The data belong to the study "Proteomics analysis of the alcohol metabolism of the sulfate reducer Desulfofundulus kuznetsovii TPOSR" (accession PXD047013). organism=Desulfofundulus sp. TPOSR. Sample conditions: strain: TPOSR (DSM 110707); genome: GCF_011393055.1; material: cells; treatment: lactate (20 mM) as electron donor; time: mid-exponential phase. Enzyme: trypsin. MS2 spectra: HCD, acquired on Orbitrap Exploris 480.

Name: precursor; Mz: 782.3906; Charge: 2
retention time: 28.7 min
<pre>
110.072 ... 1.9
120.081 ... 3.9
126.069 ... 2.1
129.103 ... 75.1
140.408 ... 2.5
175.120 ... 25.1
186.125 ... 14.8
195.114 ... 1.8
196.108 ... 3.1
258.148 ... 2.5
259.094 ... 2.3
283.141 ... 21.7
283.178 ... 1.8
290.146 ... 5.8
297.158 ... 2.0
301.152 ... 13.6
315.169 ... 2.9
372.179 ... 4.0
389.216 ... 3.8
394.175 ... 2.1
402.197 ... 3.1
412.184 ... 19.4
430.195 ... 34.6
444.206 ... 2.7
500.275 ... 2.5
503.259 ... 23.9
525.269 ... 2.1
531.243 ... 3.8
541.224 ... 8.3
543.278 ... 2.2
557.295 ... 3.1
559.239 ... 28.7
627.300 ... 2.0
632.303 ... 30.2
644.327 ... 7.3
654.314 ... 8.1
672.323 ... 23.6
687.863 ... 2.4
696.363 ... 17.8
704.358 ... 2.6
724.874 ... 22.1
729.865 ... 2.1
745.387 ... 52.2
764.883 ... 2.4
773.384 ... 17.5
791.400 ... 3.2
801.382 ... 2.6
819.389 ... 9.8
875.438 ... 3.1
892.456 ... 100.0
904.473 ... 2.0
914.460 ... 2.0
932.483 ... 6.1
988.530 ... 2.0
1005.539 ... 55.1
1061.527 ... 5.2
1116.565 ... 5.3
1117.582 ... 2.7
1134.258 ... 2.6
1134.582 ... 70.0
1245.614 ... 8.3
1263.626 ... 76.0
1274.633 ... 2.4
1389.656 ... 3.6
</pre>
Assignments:
  120.081 F immonium
  175.120 y1
  186.125 internal GK
  258.148 internal KE
  259.094 internal EE
  283.141 b3-H2O
  290.146 y2
  297.158 internal GKE-H2O
  301.152 b3
  315.169 internal GKE
  372.179 internal EEL
  389.216 y3
  402.197 a4
  412.184 b4-H2O
  430.195 b4
  500.275 internal KEEL
  503.259 y4
  531.243 a5
  541.224 b5-H2O
  559.239 b5
  632.303 y5
  644.327 a6
  654.314 b6-H2O
  672.323 b6
  696.363 y11²⁺
  724.874 y12²⁺
  745.387 y6
  773.384 prec-H2O²⁺
  791.400 a7
  801.382 b7-H2O
  819.389 b7
  892.456 y7
  914.460 b8-H2O
  932.483 b8
  1005.539 y8
  1061.527 b9
  1116.565 y9-H2O
  1134.582 y9
  1245.614 y10-H2O
  1263.626 y10
  1274.633 b11
  1389.656 b12
Likeliest peptide: DGKEELFLENVDR - 99%
PTMs: none | Calculated monoisotopic mass: 1562.7577 Da | Mass error: +5.7 ppm | Intensity explained: 86% | From protein: Predicted RNA-binding protein (SAMN02745219_00572, A0A1M6C2Q7) | Order not fixed by the main ion series: none